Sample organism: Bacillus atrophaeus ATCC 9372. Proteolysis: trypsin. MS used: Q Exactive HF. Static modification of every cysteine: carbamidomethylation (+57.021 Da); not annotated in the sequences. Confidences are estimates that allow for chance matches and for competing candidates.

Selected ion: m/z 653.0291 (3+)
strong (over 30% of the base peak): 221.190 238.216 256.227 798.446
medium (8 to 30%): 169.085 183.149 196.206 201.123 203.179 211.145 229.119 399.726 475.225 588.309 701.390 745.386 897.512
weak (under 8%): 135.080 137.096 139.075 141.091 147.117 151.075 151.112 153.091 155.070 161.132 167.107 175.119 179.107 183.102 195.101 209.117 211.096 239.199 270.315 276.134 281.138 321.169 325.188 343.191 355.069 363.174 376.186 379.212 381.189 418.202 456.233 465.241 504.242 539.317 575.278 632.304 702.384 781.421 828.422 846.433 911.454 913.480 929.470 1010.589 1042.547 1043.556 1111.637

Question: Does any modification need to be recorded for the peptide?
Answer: No, nothing to report.

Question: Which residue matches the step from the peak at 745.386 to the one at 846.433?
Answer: The spacing comes out at 101.047. That corresponds to threonine (T), residue mass 101.048.

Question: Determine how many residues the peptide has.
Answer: It contains 19 residues.

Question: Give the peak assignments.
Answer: {"175.119": "y(1)+", "183.149": "int PI-CO", "201.123": "a(2)+", "211.145": "int PI", "229.119": "b(2)+", "276.134": "int FQ", "376.186": "b(3)+", "399.726": "y(8)++", "418.202": "y(4)+", "475.225": "y(5)+", "504.242": "b(4)+", "575.278": "b(5)+", "588.309": "y(6)+", "632.304": "b(6)+", "701.390": "y(7)+", "745.386": "b(7)+", "781.421": "y(8)-NH3+", "798.446": "y(8)+", "828.422": "b(8)-H2O+", "846.433": "b(8)+", "897.512": "y(9)+", "929.470": "b(9)-H2O+", "1010.589": "y(10)+", "1042.547": "b(10)-H2O+", "1043.556": "b(10)-H2O+ iso1", "1111.637": "y(11)+"}

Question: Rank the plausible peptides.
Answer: DLFQAGLTTIVPIIGGGER [99%]

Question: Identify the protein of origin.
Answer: Global transcriptional regulator CodY (codY, A0ABM5LW92), residues 104 to 122.

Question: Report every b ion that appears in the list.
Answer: b2, b3, b4, b5, b6, b7 and b8.

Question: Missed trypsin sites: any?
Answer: It has none.